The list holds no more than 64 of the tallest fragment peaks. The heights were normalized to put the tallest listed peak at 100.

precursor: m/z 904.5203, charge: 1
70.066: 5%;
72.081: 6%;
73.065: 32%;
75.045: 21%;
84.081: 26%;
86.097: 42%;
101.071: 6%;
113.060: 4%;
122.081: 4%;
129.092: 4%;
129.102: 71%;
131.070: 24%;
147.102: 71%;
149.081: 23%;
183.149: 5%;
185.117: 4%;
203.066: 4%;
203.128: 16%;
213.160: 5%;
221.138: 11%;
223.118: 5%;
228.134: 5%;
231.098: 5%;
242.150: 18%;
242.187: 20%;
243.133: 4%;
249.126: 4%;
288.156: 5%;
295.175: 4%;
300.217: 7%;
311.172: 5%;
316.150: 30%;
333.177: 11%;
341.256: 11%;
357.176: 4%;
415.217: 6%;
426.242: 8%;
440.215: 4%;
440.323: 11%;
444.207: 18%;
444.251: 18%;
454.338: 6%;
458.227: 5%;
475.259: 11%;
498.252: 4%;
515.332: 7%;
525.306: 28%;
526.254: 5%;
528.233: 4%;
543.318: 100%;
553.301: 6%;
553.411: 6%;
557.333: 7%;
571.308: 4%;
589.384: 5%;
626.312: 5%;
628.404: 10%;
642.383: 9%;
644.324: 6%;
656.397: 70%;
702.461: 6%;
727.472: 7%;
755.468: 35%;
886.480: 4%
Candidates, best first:
#1 SDLKVIVM [99%]
Chemical formula: C40H73N9O12S | Calculated monoisotopic mass: 903.5099 Da | Intensity explained: 46% | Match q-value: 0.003 | Taxon: Homo sapiens | Precursor neutral mass: 903.513 Da | Order not shown by the fragments: S1-D2
Labelled peaks:
* 72.081 = imm. V
* 84.081 = imm. K-NH3
* 86.097 = imm. L/I
* 203.066 = b2+
* 249.126 = y2+
* 288.156 = a3+
* 316.150 = b3+
* 341.256 = int LKV
* 426.242 = b4-H2O+
* 440.323 = int KVIV
* 444.251 = b4+
* 454.338 = int LKVI
* 525.306 = b5-H2O+
* 543.318 = b5+
* 589.384 = y5+
* 628.404 = a6+
* 656.397 = b6+
* 702.461 = y6+
* 727.472 = a7+
* 755.468 = b7+
Likely interfering peptide: GELGTLTNV, charge 1, m/z 903.48; its peaks: y3+ 333.177, b4+ 357.176, b5+ 458.227, b6+ 571.308

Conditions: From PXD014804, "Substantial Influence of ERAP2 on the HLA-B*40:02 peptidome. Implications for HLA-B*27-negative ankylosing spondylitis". Sample: Homo sapiens. Experimental condition: strain: HMy2.C1R transfected with HLA-B*40:02; material: B lymphoblastoid cells; extract: HLA class I-bound peptides (W6/32 immunoaffinity, acid elution). Protease: none. MS2 spectra: HCD, acquired on Q Exactive.